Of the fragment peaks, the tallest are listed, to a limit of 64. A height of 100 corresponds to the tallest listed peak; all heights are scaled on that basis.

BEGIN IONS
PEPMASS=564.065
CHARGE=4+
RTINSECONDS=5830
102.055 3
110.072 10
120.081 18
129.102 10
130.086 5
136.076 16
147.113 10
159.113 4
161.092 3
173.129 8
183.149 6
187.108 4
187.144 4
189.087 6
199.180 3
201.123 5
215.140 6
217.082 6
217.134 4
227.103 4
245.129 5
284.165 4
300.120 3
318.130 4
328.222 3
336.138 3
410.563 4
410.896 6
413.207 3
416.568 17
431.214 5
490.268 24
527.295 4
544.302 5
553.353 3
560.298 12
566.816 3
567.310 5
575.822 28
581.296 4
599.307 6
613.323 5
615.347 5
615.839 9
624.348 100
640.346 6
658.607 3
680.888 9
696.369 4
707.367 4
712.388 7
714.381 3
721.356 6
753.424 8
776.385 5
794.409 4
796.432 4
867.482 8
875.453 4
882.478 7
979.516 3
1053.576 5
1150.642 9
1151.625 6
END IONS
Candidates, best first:
* TDTLLYSVLPPSVANELRHK [confident]
Calculated mass: 2252.2165 Da
Bond coverage: 12 of 19
Protein match: Guanylate cyclase soluble subunit beta-1 (Gucy1b1, O54865)
Protein positions: 390-409
Taxon: Mus musculus
Precursor neutral mass: 2252.231 Da
Order not fixed by the main ion series: T1-D2, S7-V8, S12-V13, A14-E16, L17-H19
Matched peaks: 102.055 imm. E; 110.072 imm. H; 129.102 y1-18; 130.086 y1-17; 136.076 imm. Y; 147.113 y1; 159.113 internal-SV-28; 187.108 internal-SV; 187.144 internal-TL-28; 189.087 a2; 215.140 internal-TL; 217.082 b2; 300.120 b3-18; 318.130 b3; 328.222 internal-TLL; 413.207 b4-18; 416.568 y11^3; 431.214 b4; 527.295 y9^2; 544.302 b5; 553.353 y4; 566.816 y10-18^2; 567.310 y10-17^2; 575.822 y10^2; 615.347 y11-18^2; 615.839 y11-17^2; 624.348 y11^2; 680.888 y12^2; 707.367 b6; 776.385 b7-18; 867.482 y7; 875.453 b8-18; 1053.576 y9; 1150.642 y10

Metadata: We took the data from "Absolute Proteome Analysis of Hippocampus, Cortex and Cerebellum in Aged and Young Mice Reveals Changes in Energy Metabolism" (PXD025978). The analysed material came from Mus musculus. The sample: strain: C57BL/10J; extract: SDS lysate, MED FASP LysC and trypsin digest. Protease for the digest: trypsin. Instrument: Q Exactive HF; fragmentation: HCD.